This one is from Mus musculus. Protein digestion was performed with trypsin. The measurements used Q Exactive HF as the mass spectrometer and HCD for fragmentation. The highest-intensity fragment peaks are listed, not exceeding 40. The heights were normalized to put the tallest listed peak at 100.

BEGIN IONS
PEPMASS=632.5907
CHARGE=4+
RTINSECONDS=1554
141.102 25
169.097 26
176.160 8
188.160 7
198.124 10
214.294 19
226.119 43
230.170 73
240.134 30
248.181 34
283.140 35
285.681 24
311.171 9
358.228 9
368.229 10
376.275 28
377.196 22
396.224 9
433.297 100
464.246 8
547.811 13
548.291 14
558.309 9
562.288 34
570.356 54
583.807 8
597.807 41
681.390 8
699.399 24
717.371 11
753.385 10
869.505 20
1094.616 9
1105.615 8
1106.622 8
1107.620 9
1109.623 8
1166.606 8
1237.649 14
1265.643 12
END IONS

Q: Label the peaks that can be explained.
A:
- 433.30: y2
- 230.17: cleaved tag
- 570.36: y3
- 226.12: int PQ
- 597.81: b9 2+
- 283.14: int PQG
- 562.29: b8 2+
- 240.13: int PAA
- 376.28: y1
- 169.10: int PA
- 141.10: int PA-CO
- 285.68: y3 2+
- 699.40: y4
- 377.20: b4 2+
- 869.51: y6
- 1237.65: a10
- 547.81: y8 2+
- 1265.64: b10
- 717.37: b12 2+
- 753.39: b4
- 198.12: int PQ-CO
- 311.17: b3-NH3 2+
- 396.22: int PQGL
- 1094.62: y8
- 681.39: y4-H2O

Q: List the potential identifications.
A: [+229.1629]-HRDDTTPAAAPAPQGLEHGK[+229.1629]
Assignment confidence: near certain

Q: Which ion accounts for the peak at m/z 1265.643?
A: m/z 1265.643 is due to b10, that is, the first 10 residues (HRDDTTPAAA), charge 1+.

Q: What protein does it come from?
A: FAD-linked sulfhydryl oxidase ALR (Gfer, P56213), residues 42 to 61.

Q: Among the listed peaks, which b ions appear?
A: b4, b8, b9, b10 and b12.

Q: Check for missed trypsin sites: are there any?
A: 1 missed: after R2.